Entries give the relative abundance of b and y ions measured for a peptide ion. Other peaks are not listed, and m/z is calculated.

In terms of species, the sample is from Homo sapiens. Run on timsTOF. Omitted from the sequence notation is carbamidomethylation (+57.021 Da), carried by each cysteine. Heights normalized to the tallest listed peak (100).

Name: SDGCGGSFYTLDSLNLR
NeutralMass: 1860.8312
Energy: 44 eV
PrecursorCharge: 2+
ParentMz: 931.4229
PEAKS
402.2459 [16] (y3), 477.1398 [42] (b5)
515.3300 [60] (y4), 534.1613 [32] (b6)
602.3621 [28] (y5), 621.1933 [35] (b7)
717.3890 [100] (y6), 768.2617 [20] (b8)
830.4730 [32] (y7), 931.3251 [35] (b9)
931.5207 [51] (y8), 1032.3727 [23] (b10)
1094.5841 [28] (y9), 1241.6525 [41] (y10)
1260.4838 [31] (b12), 1328.6844 [7] (y11)
1442.7274 [18] (y13), 1574.6428 [12] (b15)
END

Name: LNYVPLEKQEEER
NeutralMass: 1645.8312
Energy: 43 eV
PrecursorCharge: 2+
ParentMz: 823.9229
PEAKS
391.1976 [86] (b3), 562.2467 [46] (y4)
690.3053 [91] (y5), 818.4003 [94] (y6)
947.4429 [78] (y7), 1060.5270 [53] (y8)
1157.5797 [39] (y9), 1256.6481 [100] (y10)
1419.7114 [29] (y11)
END

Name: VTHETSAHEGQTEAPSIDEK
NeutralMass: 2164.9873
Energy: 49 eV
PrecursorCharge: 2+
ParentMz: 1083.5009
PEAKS
276.1554 [50] (y2), 338.1823 [71] (b3)
391.1823 [54] (y3), 467.2249 [38] (b4)
504.2664 [54] (y4), 568.2726 [90] (b5)
655.3046 [59] (b6), 688.3512 [100] (y6)
726.3417 [74] (b7), 759.3883 [72] (y7)
863.4006 [19] (b8), 888.4309 [46] (y8)
989.4786 [32] (y9), 992.4432 [39] (b9)
1049.4647 [56] (b10), 1174.5586 [19] (y11)
1177.5232 [26] (b11), 1278.5709 [17] (b12)
1303.6012 [52] (y12), 1407.6135 [32] (b13)
1478.6506 [7] (b14)
END

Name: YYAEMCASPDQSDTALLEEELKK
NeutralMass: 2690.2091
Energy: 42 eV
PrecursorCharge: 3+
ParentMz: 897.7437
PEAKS
327.1339 [95] (b2), 398.1711 [48] (b3)
527.2136 [45] (b4), 658.2542 [34] (b5)
752.3987 [49] (y13^2+), 775.4196 [71] (y6)
858.4385 [71] (y15^2+), 888.5037 [16] (y7)
889.3219 [44] (b7), 901.9545 [100] (y16^2+)
937.4731 [65] (y17^2+), 1017.4884 [53] (y18^2+)
1083.0087 [84] (y19^2+), 1147.5299 [9] (y20^2+)
END